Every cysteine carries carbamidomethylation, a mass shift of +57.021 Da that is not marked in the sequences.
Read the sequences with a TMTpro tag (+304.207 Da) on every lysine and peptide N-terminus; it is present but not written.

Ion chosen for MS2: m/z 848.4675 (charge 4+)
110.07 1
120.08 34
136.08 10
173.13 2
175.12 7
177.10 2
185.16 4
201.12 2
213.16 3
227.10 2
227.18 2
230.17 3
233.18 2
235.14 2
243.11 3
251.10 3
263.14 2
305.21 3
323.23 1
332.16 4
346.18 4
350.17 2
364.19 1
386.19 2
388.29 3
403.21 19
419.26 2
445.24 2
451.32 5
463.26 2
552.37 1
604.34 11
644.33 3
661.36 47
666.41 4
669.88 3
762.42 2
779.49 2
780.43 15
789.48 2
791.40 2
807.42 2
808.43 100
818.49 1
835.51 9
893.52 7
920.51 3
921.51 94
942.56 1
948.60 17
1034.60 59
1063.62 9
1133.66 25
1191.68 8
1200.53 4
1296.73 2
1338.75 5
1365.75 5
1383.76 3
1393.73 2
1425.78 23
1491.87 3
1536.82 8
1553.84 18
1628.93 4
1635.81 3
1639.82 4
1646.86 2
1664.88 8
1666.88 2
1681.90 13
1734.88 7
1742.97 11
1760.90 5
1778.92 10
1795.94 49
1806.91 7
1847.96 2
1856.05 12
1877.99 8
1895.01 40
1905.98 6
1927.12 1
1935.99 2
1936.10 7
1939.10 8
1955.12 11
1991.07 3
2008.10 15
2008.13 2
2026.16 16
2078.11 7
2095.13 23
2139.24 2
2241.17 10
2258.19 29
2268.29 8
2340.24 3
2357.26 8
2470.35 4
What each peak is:
  175.12 y(1) +R
  403.21 y(3) +PM
  835.51 y(4) +K
  948.60 y(5) +I
  1063.62 y(6) +D
  1191.68 y(7) +Q
  1338.75 y(8) +F
  669.88 y(8)++
  1425.78 y(9) +S
  1553.84 y(10) +Q
  1681.90 y(11) +Q
  1795.94 y(12) +N
  1895.01 y(13) +V
  2008.10 y(14) +L
  2095.13 y(15) +S
  2258.19 y(16) +Y
  2357.26 y(17) +V
  2470.35 y(18) +L
  1365.75 y(20)++ +FI
  419.26 b(1) +N
  604.34 b(3) +GQ
  661.36 b(4) +G
  808.43 b(5) +F
  921.51 b(6) +I
  1034.60 b(7) +L
  1133.66 b(8) +V
  1296.73 b(9) +Y
  1383.76 b(10) +S
  386.19 y(3)-NH3
  818.49 y(4)-NH3
  1536.82 y(10)-NH3
  1664.88 y(11)-NH3
  1778.92 y(12)-NH3
  1877.99 y(13)-NH3
  1991.07 y(14)-NH3
  2078.11 y(15)-NH3
  2241.17 y(16)-NH3
  2340.24 y(17)-NH3
  644.33 b(4)-NH3
  791.40 b(5)-NH3
  780.43 a(5)
  893.52 a(6)
  173.13 SL-CO internal
  185.16 LV-CO internal
  201.12 SL internal
  213.16 LV internal
  227.18 IL internal
  235.14 VY-CO internal
  243.11 NQ internal
  251.10 YS internal
  263.14 VY internal
  332.16 VYS-H2O internal
  346.18 YSL-H2O internal
  350.17 VYS internal
  364.19 YSL internal
  463.26 LVYS internal
  789.48 QDIK internal
  120.08 imm F
  136.08 imm Y
  305.21 intact tag
Candidates, best first:
1) NGQGFILVYSLVNQQSFQDIKPMR | 99%
Mods: only the fixed ones | Calculated mass: 3389.8415 Da | Error: -0.2 ppm | Bonds covered: 21 of 23 | Residues whose order the peaks leave open: G2-Q3, P22-M23

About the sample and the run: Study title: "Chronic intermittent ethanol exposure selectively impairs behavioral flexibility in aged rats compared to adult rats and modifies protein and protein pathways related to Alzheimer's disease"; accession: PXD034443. Sample origin: Rattus norvegicus. Sample details: material: hippocampus; time: young adult (8 weeks old at start); tmt mix: ethanol gavage and water gavage rats; fraction: 22. Digestion enzyme: trypsin. Spectrometer: Q Exactive HF.